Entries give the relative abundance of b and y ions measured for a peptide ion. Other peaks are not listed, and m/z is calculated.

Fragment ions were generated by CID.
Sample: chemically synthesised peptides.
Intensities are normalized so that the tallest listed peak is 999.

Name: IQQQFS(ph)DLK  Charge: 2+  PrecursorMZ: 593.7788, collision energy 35
(242.150 569) <b2+> / (260.197 240) <y2+> / (271.615 20) <y4++> / (345.149 10) <y5++> /
(370.208 200) <b3+> / (375.224 90) <y3+> / (409.178 40) <y6++> / (473.208 70) <y7++> /
(498.267 150) <b4+> / (537.237 999) <y8++> / (542.222 330) <y4+> / (645.336 210) <b5+> /
(689.291 220) <y5+> / (812.334 30) <b6+> / (817.349 90) <y6+> / (927.361 380) <b7+> /
(945.408 220) <y7+> / (1040.445 50) <b8+>

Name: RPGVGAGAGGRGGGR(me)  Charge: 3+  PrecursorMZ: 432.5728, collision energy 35
(189.135 10) <y1+> / (254.161 30) <b2+> / (269.658 20) <b6++> / (298.169 40) <b7++> /
(303.178 20) <y3+> / (311.183 20) <b3+> / (315.675 10) <y7++> / (333.688 40) <b8++> /
(351.194 10) <y8++> / (360.199 130) <y4+> / (362.198 20) <b9++> / (379.704 10) <y9++> /
(410.251 20) <b4+> / (415.223 30) <y10++> / (443.734 80) <y11++> / (467.272 30) <b5+> /
(468.760 60) <b11++> / (493.268 50) <y12++> / (521.779 150) <y13++> / (525.781 10) <b13++> /
(538.310 40) <b6+> / (554.292 90) <b14++> / (570.305 999) <y14++> / (595.331 90) <b7+> /
(666.368 40) <b8+> / (723.390 20) <b9+> / (780.411 20) <b10+>

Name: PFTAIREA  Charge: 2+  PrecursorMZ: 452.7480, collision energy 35
(245.128 318) <b2+> / (343.703 23) <b6++> / (346.176 136) <b3+> / (375.199 91) <y3+> /
(408.224 182) <b7++> / (417.213 114) <b4+> / (488.283 159) <y4+> / (530.297 23) <b5+> /
(559.320 227) <y5+> / (660.367 999) <y6+> / (807.436 114) <y7+>

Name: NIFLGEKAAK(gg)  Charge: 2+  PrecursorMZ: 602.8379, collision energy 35
(228.134 210) <b2+> / (261.156 330) <y1+> / (332.193 120) <y2+> / (359.198 10) <y6++> /
(375.203 629) <b3+> / (403.230 80) <y3+> / (472.764 10) <b9++> / (488.287 220) <b4+> /
(489.274 320) <y8++> / (531.325 120) <y4+> / (545.308 330) <b5+> / (660.367 130) <y5+> /
(674.351 70) <b6+> / (717.389 999) <y6+> / (802.446 40) <b7+> / (830.473 500) <y7+> /
(873.483 140) <b8+> / (944.520 430) <b9+> / (977.541 799) <y8+>

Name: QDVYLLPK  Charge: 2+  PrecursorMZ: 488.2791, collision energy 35
(147.113 20) <y1+> / (244.093 420) <b2+> / (317.202 10) <y5++> / (343.161 60) <b3+> /
(357.250 999) <y3+> / (366.736 60) <y6++> / (424.250 10) <y7++> / (470.334 310) <y4+> /
(506.225 10) <b4+> / (619.309 30) <b5+> / (633.397 360) <y5+> / (732.465 170) <y6+> /
(847.492 20) <y7+>

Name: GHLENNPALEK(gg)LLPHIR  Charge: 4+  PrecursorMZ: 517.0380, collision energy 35
(175.119 20) <y1+> / (195.088 30) <b2+> / (212.471 10) <y5+++> / (213.135 20) <y3++> /
(261.661 100) <y4++> / (288.203 30) <y2+> / (308.172 20) <b3+> / (318.203 50) <y5++> /
(333.154 60) <b6++> / (373.893 40) <y8+++> / (374.745 30) <y6++> / (381.680 150) <b7++> /
(411.587 80) <y9+++> / (417.199 110) <b8++> / (425.262 30) <y3+> / (435.266 20) <y10+++> /
(437.214 40) <b4+> / (439.890 30) <b11+++> / (467.617 440) <y11+++> / (473.741 70) <b9++> /
(477.584 30) <b12+++> / (495.814 120) <y7++> / (505.632 100) <y12+++> / (522.315 220) <y4+> /
(538.262 30) <b10++> / (551.257 100) <b5+> / (560.335 160) <y8++> / (586.660 20) <y14+++> /
(593.316 10) <b15+++> / (616.877 999) <y9++> / (624.355 110) <y15+++> / (631.011 20) <b16+++> /
(635.399 40) <y5+> / (652.396 140) <y10++> / (659.331 30) <b11++> / (665.300 270) <b6+> /
(670.041 30) <y16+++> / (700.922 230) <y11++> / (715.873 60) <b12++> / (748.483 20) <y6+> /
(772.415 30) <b13++> / (814.965 30) <y13++> / (833.390 40) <b8+> / (879.487 20) <y14++> /
(946.474 20) <b9+>

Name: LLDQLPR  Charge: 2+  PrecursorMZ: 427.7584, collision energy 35
(227.175 260) <b2+> / (272.172 170) <y2+> / (314.674 30) <y5++> / (342.202 80) <b3+> /
(371.216 40) <y6++> / (385.256 90) <y3+> / (470.261 40) <b4+> / (513.314 100) <y4+> /
(583.345 80) <b5+> / (628.341 999) <y5+> / (741.425 60) <y6+>

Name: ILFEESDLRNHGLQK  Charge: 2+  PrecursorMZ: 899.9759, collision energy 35
(374.244 29) <b3+> / (388.255 29) <y3+> / (445.277 147) <y4+> / (483.286 29) <y8++> /
(503.286 29) <b4+> / (540.799 15) <y9++> / (582.336 73) <y5+> / (584.315 44) <y10++> /
(632.329 59) <b5+> / (648.836 88) <y11++> / (677.841 44) <b11++> / (696.379 103) <y6+> /
(706.352 309) <b12++> / (713.358 132) <y12++> / (762.894 309) <b13++> / (786.892 323) <y13++> /
(826.923 999) <b14++> / (834.388 220) <b7+> / (843.434 103) <y14++> / (852.480 147) <y7+> /
(947.472 44) <b8+> / (965.564 500) <y8+> / (1080.591 59) <y9+> / (1103.573 162) <b9+> /
(1167.623 176) <y10+> / (1217.616 132) <b10+> / (1296.666 88) <y11+> / (1354.675 294) <b11+> /
(1411.696 73) <b12+> / (1425.708 44) <y12+> / (1524.781 176) <b13+> / (1572.776 44) <y13+>

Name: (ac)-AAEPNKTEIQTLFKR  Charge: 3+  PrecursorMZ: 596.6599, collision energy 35
(175.119 20) <y1+> / (185.092 30) <b2+> / (225.645 20) <y3++> / (282.187 20) <y4++> /
(303.214 30) <y2+> / (314.135 50) <b3+> / (332.711 20) <y5++> / (396.740 20) <y6++> /
(442.211 20) <b8++> / (450.282 90) <y3+> / (453.282 70) <y7++> / (498.753 20) <b9++> /
(517.803 20) <y8++> / (525.230 20) <b5+> / (562.783 10) <b10++> / (563.366 110) <y4+> /
(568.327 60) <y9++> / (613.307 20) <b11++> / (632.375 30) <y10++> / (653.325 20) <b6+> /
(664.414 180) <y5+> / (669.849 10) <b12++> / (689.396 60) <y11++> / (737.922 999) <y12++> /
(743.383 20) <b13++> / (754.373 20) <b7+> / (792.473 100) <y6+> / (802.444 60) <y13++> /
(807.430 10) <b14++> / (837.962 50) <y14++> / (883.416 120) <b8+> / (905.557 20) <y7+> /
(996.500 20) <b9+> / (1135.647 10) <y9+>

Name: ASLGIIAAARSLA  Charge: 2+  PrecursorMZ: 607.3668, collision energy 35
(290.171 91) <y3+> / (442.266 999) <b5+> / (446.272 272) <y4+> / (462.785 363) <b10++> /
(506.301 681) <b11++> / (517.309 318) <y5+> / (528.332 91) <y11++> / (555.350 272) <b6+> /
(571.848 272) <y12++> / (588.346 318) <y6+> / (626.387 136) <b7+> / (659.383 363) <y7+> /
(697.424 863) <b8+> / (768.461 136) <b9+> / (772.468 454) <y8+> / (885.552 45) <y9+> /
(924.562 409) <b10+> / (942.573 91) <y10+> / (1011.595 500) <b11+>

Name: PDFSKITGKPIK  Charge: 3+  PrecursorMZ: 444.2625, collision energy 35
(130.602 34) <y2++> / (147.113 68) <y1+> / (213.087 363) <b2+> / (260.197 11) <y2+> /
(288.145 45) <b5++> / (322.211 272) <y6++> / (344.687 318) <b6++> / (357.250 170) <y3+> /
(360.155 125) <b3+> / (378.753 477) <y7++> / (395.211 102) <b7++> / (423.721 159) <b8++> /
(447.187 57) <b4+> / (485.345 34) <y4+> / (486.316 261) <y9++> / (487.769 125) <b9++> /
(536.295 45) <b10++> / (542.366 318) <y5+> / (559.850 999) <y10++> / (575.282 500) <b5+> /
(592.837 454) <b11++> / (617.364 874) <y11++> / (643.414 636) <y6+> / (688.366 102) <b6+> /
(756.498 125) <y7+> / (789.414 57) <b7+> / (846.436 23) <b8+> / (974.531 79) <b9+>

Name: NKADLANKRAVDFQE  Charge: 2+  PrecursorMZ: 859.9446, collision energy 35
(276.119 278) <y2+> / (314.182 139) <b3+> / (429.209 389) <b4+> / (538.214 55) <y4+> /
(542.293 194) <b5+> / (589.302 28) <y10++> / (591.341 83) <b11++> / (613.330 555) <b6+> /
(637.283 55) <y5+> / (645.844 166) <y11++> / (703.357 166) <y12++> / (708.320 28) <y6+> /
(727.373 28) <b7+> / (738.876 777) <y13++> / (786.418 55) <b14++> / (802.923 305) <y14++> /
(1011.569 222) <b9+> / (1082.607 139) <b10+> / (1177.596 611) <y10+> / (1290.680 999) <y11+> /
(1405.707 611) <y12+> / (1476.744 527) <y13+>